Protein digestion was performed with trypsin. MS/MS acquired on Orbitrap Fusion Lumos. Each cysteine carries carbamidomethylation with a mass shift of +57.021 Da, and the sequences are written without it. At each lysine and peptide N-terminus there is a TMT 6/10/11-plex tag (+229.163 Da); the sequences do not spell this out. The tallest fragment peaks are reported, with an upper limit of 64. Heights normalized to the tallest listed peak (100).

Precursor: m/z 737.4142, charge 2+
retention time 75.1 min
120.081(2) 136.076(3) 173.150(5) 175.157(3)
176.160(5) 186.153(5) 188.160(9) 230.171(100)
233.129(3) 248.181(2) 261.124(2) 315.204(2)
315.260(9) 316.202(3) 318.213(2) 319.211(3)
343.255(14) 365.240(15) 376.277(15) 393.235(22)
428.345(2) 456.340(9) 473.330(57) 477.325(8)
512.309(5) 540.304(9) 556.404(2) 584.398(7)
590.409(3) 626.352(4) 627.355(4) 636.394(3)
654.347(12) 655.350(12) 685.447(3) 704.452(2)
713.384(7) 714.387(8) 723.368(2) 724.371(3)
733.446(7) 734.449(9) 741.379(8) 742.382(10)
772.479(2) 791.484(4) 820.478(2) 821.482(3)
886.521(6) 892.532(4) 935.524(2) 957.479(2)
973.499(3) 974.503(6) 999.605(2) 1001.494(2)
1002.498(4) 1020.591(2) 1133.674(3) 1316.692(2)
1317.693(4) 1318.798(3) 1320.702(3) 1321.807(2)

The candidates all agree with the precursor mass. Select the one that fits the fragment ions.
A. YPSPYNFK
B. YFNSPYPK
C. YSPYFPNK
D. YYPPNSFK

B, sequence YFNSPYPK. Tally of matched b and y ions: 2 for A, 10 for B, 3 for C and 3 for D.

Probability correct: 0.99
Fragment annotation: 376.277 is y1, 473.330 is y2, 636.394 is y3, 733.446 is y4, 820.478 is y5, 393.235 is b1, 540.304 is b2, 654.347 is b3, 741.379 is b4, 1001.494 is b6, 723.368 is b4-H2O, 365.240 is a1, 512.309 is a2, 626.352 is a3, 713.384 is a4, 973.499 is a6, 120.081 is imm. F, 136.076 is imm. Y, 230.171 is tag ion